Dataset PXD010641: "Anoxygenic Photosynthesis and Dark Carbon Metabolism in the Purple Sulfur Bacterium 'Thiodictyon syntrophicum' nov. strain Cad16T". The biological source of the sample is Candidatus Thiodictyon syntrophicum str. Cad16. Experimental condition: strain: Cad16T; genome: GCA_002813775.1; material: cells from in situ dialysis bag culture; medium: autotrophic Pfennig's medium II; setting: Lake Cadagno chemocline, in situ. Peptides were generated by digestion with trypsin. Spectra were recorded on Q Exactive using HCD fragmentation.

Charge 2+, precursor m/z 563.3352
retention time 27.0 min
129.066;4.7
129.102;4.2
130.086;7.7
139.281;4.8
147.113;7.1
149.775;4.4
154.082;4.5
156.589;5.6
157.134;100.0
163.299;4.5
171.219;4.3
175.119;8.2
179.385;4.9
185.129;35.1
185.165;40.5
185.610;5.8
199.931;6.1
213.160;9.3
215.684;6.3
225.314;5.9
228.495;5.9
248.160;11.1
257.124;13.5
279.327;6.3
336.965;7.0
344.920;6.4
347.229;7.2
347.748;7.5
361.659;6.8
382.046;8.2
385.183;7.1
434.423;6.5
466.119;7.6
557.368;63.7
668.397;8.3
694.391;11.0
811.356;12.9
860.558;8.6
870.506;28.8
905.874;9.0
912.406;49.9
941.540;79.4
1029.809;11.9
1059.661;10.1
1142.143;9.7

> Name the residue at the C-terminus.
Lysine (K).

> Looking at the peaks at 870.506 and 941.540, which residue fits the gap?
The gap is 71.034, which matches alanine (A), residue mass 71.037.

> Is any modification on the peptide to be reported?
No, none to report.

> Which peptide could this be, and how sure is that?
AIAGQQPIVTK, secure, 99%

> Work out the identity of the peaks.
AG internal 129.07
y1-H2O 129.10
y1-NH3 130.09
y1 147.11
a2 157.13
b2 185.13
IV-CO internal 185.17
IV internal 213.16
y2 248.16
QQ internal 257.12
y3 347.23
AGQQ internal 385.18
y5 557.37
y6-NH3 668.40
y8 870.51
y9 941.54

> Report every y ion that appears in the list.
y1, y2, y3, y5, y8 and y9.

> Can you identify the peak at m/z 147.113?
The peak at m/z 147.113 is y1: the last residue (K), charge 1+.